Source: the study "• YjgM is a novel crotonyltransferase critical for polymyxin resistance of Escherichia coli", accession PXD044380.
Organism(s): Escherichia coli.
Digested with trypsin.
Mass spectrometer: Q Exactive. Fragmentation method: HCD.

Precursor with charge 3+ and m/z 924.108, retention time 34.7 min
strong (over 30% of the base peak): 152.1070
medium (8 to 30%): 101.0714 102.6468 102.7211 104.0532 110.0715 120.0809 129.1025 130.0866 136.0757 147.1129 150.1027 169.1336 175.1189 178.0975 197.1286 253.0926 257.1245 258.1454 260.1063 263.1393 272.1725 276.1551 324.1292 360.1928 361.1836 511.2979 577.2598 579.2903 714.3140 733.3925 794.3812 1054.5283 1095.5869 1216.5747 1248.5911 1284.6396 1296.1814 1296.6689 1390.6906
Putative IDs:
  MQEQYRPEEIESK[Crotonyl]VQLHWDEK [90%]
Calculated mass: 2769.3068 Da | Matched intensity: 31% | Cleavages seen: 6 of 20 | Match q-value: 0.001 | Protein match: Leucine--tRNA ligase (leuS, Q8XBN8)
Ions assigned: 147.1129 y1, 276.1551 y2, 577.2598 y4, 714.3140 y5, 1054.5283 y8, 260.1063 b2, 129.1025 y1-H2O, 130.0866 y1-NH3, 258.1454 y2-H2O, 101.0714 Imm-Q, 104.0532 Imm-M, 110.0715 Imm-H, 136.0757 Imm-Y